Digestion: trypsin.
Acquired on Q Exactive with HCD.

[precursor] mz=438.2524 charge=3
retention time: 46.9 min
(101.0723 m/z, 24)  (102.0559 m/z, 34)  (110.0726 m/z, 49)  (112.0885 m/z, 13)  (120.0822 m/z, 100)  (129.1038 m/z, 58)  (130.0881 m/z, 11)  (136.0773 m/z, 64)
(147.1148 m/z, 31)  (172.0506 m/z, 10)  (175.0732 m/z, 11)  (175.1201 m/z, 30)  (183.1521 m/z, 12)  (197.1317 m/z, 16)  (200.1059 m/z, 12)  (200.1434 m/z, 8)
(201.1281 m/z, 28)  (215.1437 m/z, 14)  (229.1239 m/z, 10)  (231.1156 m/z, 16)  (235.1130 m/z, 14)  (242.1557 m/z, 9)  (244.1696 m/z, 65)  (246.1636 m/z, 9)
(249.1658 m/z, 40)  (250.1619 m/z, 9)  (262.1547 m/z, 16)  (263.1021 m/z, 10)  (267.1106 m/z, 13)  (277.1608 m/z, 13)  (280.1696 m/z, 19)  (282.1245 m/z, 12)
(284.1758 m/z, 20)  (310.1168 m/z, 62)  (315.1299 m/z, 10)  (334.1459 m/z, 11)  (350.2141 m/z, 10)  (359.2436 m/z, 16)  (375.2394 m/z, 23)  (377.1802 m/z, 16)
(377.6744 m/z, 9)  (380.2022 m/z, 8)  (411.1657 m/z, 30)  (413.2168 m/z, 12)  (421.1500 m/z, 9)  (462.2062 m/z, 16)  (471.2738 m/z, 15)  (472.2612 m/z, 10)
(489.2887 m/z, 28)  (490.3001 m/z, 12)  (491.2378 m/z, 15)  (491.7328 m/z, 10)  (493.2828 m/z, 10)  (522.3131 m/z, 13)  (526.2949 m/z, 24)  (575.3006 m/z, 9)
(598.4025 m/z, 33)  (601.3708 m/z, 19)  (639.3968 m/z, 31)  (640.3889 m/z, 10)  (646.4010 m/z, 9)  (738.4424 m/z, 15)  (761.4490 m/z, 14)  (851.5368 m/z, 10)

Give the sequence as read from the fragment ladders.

With a charge of 3+, the precursor at m/z 438.2524 amounts to 1311.735 Da as a neutral molecule.

For the y series, read from the C-terminus and start from water plus a proton (19.018):
y1 147.1148: +128.0970 = K
y2 284.1758: +137.0610 = H
y3 413.2168: +129.0410 = E
y4 526.2949: +113.0781 = L/I
y6 738.4424: +212.1475 = a gap that could be L/I + V
y7 851.5368: +113.0944 = L/I
The last y ion falls 461.21 short of MH+, which corresponds to residues left unassigned

Beginning at a proton (1.007), read the b ions from the N-terminus:
b2 263.1021: +262.0948 = a gap that could be D + F, or M + M
b3 334.1459: +71.0438 = A
b4 462.2062: +128.0603 = Q

Result: {262.0948}AQL{212.1475}LEHK, incomplete where a mass is shown. Any L could be I.

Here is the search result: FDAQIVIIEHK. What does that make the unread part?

FD weighs 262.095, for the gap of 262.0948.
VI weighs 212.152, for the gap of 212.1475.
Its calculated mass is 1311.719 Da, and the precursor gives 1311.735.

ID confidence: firm
Identified fragments: {"147.1148": "y_1", "284.1758": "y_2", "413.2168": "y_3", "526.2949": "y_4", "738.4424": "y_6", "851.5368": "y_7", "490.3001": "y_8(2+)", "263.1021": "b_2", "334.1459": "b_3", "462.2062": "b_4", "129.1038": "y_1-H2O", "130.0881": "y_1-NH3", "575.3006": "b_10-NH3(2+)", "315.1299": "int. DAQ", "493.2828": "int. IIEH", "101.0723": "imm(Q)", "102.0559": "imm(E)", "110.0726": "imm(H)", "120.0822": "imm(F)"}